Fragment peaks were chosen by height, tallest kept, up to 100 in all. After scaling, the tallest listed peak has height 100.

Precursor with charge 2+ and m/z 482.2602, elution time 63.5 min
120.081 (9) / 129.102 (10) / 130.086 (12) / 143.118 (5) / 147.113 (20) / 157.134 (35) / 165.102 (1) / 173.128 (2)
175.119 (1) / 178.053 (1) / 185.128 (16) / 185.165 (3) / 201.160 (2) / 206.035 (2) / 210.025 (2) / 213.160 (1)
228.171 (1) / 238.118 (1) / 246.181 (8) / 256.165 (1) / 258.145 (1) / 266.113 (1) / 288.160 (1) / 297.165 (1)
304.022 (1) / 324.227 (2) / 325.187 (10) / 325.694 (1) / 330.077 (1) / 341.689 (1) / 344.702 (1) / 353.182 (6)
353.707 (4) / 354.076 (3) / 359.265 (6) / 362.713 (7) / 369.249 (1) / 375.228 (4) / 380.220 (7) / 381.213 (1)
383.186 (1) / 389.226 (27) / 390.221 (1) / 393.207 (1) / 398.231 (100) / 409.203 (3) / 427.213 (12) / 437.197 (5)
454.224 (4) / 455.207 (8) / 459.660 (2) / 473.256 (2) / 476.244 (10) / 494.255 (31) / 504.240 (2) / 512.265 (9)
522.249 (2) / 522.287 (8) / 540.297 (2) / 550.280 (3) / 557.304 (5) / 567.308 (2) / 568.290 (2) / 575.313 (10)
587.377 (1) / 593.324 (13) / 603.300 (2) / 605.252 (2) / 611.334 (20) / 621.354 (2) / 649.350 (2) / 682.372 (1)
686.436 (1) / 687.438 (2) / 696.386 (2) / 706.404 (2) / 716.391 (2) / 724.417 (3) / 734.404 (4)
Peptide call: KESMELVK
Estimated confidence: 0.60
Not ruled out: FNDVLEVK (0.10)
Peak identities for the leading candidate: y1-18 = 129.102; y1-17 = 130.086; y1 = 147.113; y2-18 = 228.171; y2 = 246.181; b2 = 258.145; y3 = 359.265; precursor-18^2 = 473.256

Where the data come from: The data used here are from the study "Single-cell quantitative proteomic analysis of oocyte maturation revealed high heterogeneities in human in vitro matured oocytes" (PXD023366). Organism(s): Homo sapiens. The sample: material: oocyte (single cell); time: metaphase II; treatment: in vitro maturation. Digestion was done with trypsin. Acquisition: HCD on Q Exactive HF.